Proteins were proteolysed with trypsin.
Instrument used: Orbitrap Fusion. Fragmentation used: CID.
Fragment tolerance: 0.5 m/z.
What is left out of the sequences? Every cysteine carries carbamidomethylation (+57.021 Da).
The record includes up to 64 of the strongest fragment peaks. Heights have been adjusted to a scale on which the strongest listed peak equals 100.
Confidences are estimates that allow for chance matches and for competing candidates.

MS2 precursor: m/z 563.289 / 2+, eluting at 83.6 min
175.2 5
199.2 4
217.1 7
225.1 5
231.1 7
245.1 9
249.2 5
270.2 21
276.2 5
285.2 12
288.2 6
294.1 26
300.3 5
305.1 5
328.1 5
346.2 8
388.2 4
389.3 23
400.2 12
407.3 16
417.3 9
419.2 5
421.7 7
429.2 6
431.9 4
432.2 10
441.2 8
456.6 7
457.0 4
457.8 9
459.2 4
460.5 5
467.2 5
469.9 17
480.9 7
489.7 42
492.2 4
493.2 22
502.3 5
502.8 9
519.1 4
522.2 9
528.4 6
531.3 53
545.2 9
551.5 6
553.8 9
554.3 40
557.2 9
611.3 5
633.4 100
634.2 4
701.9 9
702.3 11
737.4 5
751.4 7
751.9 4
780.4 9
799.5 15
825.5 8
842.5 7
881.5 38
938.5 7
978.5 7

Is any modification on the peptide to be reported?
Yes. Modification entry: oxidation on M4.

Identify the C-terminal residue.
Arginine, R.

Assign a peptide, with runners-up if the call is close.
FPTM[Oxidation]PFTLR
ID confidence: 99%

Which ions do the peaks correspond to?
633.4 y5, 489.7 y8++, 554.3 parent-H2O++, 881.5 y7, 389.3 y3, 493.2 b4, 270.2 y2-H2O, 432.2 y7-H2O++, 245.1 b2, 780.4 y6, 346.2 b3, 217.1 a2, 978.5 y8, 288.2 y2, 737.4 b6, 328.1 b3-H2O, 175.2 y1

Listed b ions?
b2, b3, b4 and b6.

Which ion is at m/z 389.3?
m/z 389.3 is y3: the last 3 residues (TLR), charge 1+.

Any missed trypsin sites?
Count: 0.